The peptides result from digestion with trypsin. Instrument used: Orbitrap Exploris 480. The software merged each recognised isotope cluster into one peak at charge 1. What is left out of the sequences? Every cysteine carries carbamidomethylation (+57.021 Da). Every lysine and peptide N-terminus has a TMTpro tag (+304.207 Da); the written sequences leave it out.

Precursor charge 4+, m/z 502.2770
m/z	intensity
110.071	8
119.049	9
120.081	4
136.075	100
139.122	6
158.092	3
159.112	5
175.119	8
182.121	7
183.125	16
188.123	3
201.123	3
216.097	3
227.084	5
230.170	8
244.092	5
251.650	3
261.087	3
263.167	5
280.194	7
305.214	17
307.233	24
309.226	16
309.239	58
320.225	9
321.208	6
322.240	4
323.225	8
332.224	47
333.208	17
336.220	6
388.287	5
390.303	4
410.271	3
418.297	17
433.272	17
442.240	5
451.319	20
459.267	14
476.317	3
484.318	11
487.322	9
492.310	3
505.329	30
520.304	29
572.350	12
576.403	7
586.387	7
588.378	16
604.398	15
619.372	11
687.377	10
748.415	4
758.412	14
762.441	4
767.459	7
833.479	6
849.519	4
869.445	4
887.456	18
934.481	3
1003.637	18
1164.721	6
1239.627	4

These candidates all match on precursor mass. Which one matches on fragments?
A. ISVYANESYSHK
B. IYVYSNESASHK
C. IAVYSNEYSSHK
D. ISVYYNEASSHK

Answer: D (ISVYYNEASSHK).

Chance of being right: 99%
Peak annotations:
mz,ion
451.319,y1
588.378,y2
762.441,y4
833.479,y5
1239.627,y8
418.297,b1
505.329,b2
604.398,b3
767.459,b4
487.322,b2-H2O
586.387,b3-H2O
390.303,a1
576.403,a3
110.071,Imm-H
136.075,Imm-Y
305.214,cleaved tag